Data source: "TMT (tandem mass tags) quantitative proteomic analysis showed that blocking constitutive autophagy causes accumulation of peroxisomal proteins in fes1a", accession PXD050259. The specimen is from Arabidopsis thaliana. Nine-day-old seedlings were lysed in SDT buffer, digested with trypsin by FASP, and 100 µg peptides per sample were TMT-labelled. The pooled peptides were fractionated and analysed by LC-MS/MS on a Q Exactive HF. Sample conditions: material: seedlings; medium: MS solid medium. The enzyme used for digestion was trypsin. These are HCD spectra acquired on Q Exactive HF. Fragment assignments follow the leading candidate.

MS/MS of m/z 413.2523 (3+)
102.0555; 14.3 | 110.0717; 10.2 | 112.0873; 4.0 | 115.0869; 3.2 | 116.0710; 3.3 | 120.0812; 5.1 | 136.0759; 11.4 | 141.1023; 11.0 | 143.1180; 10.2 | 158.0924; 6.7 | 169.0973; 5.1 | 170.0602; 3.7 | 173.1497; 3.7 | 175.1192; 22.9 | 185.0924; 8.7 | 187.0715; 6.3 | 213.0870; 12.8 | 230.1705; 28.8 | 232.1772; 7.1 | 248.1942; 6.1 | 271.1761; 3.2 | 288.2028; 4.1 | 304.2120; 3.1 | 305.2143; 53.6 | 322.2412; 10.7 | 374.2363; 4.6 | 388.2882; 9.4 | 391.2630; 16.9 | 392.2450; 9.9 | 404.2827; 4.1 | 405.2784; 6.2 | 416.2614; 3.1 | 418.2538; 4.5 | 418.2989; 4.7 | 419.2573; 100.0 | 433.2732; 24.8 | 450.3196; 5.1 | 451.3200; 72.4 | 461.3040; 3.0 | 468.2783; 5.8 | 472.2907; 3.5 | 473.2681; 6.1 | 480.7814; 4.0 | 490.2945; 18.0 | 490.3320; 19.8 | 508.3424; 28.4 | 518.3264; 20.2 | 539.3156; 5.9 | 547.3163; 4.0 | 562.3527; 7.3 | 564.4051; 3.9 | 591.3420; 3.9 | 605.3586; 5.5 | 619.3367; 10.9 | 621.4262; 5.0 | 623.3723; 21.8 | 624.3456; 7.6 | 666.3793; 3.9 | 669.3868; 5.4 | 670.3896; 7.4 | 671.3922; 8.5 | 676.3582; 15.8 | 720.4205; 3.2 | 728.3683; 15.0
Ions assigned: 451.3200 is y1 | 508.3424 is y2 | 623.3723 is y3 | 720.4205 is y4 | 461.3040 is b2 | 518.3264 is b3 | 605.3586 is y3-18 | 490.3320 is a3 | 305.2143 is whole tag
Peptide matches:
1. [TMTpro]-GVGPDGK[TMTpro] [almost certain, 98%]
Mods: a TMTpro tag on the N-terminus and a TMTpro tag on K7
Elemental formula: C42[13C]14H94N10[15N]4O16
Intensity explained: 30%
Neutral mass: 1236.735 Da
Stretches of unproven order: G1-V2